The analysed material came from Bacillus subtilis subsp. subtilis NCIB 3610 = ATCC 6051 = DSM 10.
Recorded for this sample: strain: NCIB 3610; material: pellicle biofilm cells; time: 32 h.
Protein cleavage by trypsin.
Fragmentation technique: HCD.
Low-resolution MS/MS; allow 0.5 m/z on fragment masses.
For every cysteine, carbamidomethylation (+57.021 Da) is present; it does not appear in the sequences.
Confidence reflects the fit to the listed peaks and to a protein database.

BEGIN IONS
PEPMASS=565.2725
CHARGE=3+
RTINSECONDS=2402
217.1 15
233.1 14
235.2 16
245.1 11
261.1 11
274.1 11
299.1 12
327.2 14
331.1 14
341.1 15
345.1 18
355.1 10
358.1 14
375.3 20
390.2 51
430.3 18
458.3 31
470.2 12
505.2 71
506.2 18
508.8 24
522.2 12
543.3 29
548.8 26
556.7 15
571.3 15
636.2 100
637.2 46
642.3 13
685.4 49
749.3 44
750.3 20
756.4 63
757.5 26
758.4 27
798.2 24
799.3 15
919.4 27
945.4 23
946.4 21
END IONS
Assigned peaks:
390.2,y3
505.2,y4
636.2,y5
749.3,y6
375.3,y6++
798.2,b7
945.4,b8
245.1,y2-NH3
506.2,y4 M+1
637.2,y5 M+1
750.3,y6 M+1
799.3,b7 M+1
Proposed peptide: LPHTADYFLMDQSR
Probability correct: 0.90
Alternative assignments: none close
Error: +1.6 ppm | Matched intensity: 44% | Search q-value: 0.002 | Protein match: ESX secretion system protein YukB (yukB, C0SPA7) | Location: 1054-1067 | Protein's organism: Bacillus subtilis | Order taken from the database: L1-Y7, Q12-R14